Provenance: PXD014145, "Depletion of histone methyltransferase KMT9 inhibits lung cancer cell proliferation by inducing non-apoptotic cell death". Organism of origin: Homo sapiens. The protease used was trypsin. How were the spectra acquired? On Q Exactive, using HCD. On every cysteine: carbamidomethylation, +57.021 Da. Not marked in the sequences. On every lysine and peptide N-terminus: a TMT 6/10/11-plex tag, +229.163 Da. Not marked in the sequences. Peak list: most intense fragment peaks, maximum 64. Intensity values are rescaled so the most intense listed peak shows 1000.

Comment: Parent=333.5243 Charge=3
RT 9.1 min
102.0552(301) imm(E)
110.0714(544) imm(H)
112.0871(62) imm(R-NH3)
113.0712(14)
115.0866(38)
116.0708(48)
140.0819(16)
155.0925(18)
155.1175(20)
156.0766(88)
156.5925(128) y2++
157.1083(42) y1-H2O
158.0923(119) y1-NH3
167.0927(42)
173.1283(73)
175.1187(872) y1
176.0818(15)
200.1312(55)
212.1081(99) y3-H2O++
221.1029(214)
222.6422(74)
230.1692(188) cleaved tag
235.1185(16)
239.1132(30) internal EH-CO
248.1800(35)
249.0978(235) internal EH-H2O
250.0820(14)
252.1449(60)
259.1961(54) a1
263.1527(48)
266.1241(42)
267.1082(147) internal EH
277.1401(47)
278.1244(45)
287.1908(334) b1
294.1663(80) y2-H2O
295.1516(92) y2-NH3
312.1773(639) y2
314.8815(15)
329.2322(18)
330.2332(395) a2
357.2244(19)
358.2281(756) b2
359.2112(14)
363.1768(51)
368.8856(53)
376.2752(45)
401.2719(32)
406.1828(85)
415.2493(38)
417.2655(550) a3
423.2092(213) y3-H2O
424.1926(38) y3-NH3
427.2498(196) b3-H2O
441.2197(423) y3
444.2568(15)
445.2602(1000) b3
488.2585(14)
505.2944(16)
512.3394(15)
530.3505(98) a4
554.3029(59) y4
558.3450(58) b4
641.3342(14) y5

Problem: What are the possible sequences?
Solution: GASIEHR
Match probability: 99%

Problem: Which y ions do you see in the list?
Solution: y1, y2, y3, y4 and y5.

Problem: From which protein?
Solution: Ankyrin repeat domain-containing protein 17 (ANKRD17, O75179), residues 1106 to 1112.